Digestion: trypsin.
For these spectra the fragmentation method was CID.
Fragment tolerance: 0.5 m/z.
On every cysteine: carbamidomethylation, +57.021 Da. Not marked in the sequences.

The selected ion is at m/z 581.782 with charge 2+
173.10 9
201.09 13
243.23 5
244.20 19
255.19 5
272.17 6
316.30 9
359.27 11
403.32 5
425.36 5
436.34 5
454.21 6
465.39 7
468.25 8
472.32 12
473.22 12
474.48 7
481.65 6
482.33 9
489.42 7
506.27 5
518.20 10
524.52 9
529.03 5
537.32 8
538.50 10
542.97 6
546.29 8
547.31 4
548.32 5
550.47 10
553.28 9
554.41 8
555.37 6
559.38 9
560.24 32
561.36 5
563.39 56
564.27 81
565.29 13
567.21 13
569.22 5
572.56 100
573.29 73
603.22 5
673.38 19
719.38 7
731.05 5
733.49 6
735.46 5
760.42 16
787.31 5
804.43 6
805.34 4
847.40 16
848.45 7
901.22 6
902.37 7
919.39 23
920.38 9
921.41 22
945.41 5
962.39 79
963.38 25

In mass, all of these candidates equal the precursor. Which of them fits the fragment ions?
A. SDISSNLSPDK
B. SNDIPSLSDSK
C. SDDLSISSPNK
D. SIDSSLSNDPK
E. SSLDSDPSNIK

Option: D; peptide: SIDSSLSNDPK. Matched b and y ions by option: 10 for A, 4 for B, 4 for C, 16 for D and 4 for E.

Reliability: 0.99
Peaks accounted for: 173.10 (a2), 201.09 (b2), 244.20 (y2), 359.27 (y3), 403.32 (b4), 473.22 (y4), 538.50 (y10^2+), 560.24 (y5), 561.36 (y5 isotope), 572.56 (p-H2O^2+), 603.22 (b6), 673.38 (y6), 760.42 (y7), 787.31 (b8-NH3), 804.43 (b8), 847.40 (y8), 848.45 (y8 isotope), 902.37 (b9-NH3), 919.39 (b9), 920.38 (b9 isotope), 945.41 (y9-NH3), 962.39 (y9), 963.38 (y9 isotope)